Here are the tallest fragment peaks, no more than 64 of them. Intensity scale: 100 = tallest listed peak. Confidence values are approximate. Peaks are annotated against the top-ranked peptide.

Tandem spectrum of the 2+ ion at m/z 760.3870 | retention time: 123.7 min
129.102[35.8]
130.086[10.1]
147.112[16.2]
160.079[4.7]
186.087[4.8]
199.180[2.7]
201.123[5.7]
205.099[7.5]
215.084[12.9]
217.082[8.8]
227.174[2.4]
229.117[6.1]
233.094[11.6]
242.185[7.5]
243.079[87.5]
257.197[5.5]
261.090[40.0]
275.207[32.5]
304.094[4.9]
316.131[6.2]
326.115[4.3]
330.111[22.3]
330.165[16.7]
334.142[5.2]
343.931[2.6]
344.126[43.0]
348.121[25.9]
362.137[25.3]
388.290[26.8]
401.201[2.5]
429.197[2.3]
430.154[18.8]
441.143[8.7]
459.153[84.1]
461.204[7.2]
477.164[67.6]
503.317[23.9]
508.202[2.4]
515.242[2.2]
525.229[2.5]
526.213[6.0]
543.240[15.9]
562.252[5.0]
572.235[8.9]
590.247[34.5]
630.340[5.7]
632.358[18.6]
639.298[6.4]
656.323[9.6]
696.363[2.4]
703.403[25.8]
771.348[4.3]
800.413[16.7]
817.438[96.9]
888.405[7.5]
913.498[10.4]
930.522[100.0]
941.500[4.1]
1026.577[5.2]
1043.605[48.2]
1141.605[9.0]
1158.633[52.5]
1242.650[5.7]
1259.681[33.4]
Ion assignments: 147.112 y1+ +K; 275.207 y2+ +K; 388.290 y3+ +I; 503.317 y4+ +D; 632.358 y5+ +E; 703.403 y6+ +A; 817.438 y7+ +N; 930.522 y8+ +L; 1043.605 y9+ +L; 1158.633 y10+ +D; 1259.681 y11+ +T; 630.340 y11++; 261.090 b2+ +(+42.01)-SM; 362.137 b3+ +T; 477.164 b4+ +D; 590.247 b5+ +L; 888.405 b8+ +LNA; 129.102 y1-H2O+; 130.086 y1-NH3+; 257.197 y2-H2O+; 800.413 y7-NH3+; 913.498 y8-NH3+; 1026.577 y9-NH3+; 1141.605 y10-NH3+; 1242.650 y11-NH3+; 243.079 b2-H2O+; 344.126 b3-H2O+; 459.153 b4-H2O+; 572.235 b5-H2O+; 233.094 a2+; 334.142 a3+; 562.252 a5+; 186.087 NA internal; 199.180 LL-CO internal; 201.123 DL-CO internal; 217.082 TD internal; 227.174 LL internal; 229.117 DL internal; 242.185 IK internal; 330.111 MTD-H2O internal; 330.165 TDL internal; 348.121 MTD internal; 429.197 AEDI internal; 430.154 NAED internal; 461.204 MTDL internal
Putative peptide: (+42.01)-SMTDLLNAEDIKK
Confidence: 99%
PTMs: acetylation on the N-terminus; Error: -0.3 ppm; Explained intensity: 91%; Observed mass: 1518.759 Da

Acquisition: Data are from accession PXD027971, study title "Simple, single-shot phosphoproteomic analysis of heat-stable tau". The study covers Macaca mulatta and Rattus norvegicus. Sample details: material: dorsolateral prefrontal cortex; time: 7 years of age; age group: young; extract: heat-stable fraction, total lysate (unenriched). Protease: trypsin. For these measurements the instrument was Q Exactive.